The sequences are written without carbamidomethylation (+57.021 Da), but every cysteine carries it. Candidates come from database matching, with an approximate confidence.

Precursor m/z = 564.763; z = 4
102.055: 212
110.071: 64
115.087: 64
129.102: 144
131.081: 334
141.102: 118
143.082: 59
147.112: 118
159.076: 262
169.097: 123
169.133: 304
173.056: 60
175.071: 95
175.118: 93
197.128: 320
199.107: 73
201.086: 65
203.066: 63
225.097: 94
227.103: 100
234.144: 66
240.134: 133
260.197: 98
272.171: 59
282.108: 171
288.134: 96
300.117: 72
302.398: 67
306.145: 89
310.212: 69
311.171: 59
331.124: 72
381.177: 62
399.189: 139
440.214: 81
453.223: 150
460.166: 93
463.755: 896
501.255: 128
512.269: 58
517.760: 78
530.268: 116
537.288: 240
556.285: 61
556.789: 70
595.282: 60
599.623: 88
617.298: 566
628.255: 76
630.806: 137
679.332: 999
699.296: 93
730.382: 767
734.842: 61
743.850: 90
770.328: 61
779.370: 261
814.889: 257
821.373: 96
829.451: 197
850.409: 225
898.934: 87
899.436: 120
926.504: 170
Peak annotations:
102.055	immonium E
110.071	immonium H
131.081	a2
159.076	b2
240.134	internal PAA
272.171	y2
311.171	internal PAAA
331.124	b4
440.214	internal PAAAE
453.223	y12+++
460.166	b5
517.760	y9++
537.288	y5
595.282	internal PRPED
599.623	y17+++
628.255	b7
630.806	y11++
679.332	y12++
699.296	b8
734.842	y13-H2O++
743.850	y13++
770.328	b9
779.370	y14++
814.889	y15++
850.409	y16++
898.934	y17++
899.436	y17++ iso1
Top hit: SAGDEPAAAEPEPRPEDAGHRP, 99%
PTMs: none
Elemental formula: C93H142N30O36
Intensity explained: 43%
Bond coverage: 12 of 21
Protein match: Anoctamin-8 (Ano8, Q6PB70)
Taxon: Mus musculus
Neutral mass: 2255.023 Da
Probably co-isolated: DSPVLSNSGPR, 2+, precursor 564.79. Ions: y1 175.118, b2 203.066, b3 300.117, b4 399.189, b5 512.269, y5 530.268, y6 617.298, y7 730.382, y8 829.451, y9 926.504

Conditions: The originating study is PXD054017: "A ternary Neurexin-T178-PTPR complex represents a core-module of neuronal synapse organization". Species listed for the study: Mus musculus and Rattus norvegicus. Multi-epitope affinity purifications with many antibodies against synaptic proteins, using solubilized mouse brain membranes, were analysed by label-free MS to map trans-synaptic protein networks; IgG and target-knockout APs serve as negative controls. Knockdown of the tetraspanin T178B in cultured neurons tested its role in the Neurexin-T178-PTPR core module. Sample conditions: material: brain membrane fraction; treatment: none (input membranes); method: Q Exactive HF-X, HCD top25. Protein digestion was performed with trypsin. Fragmentation mode: HCD.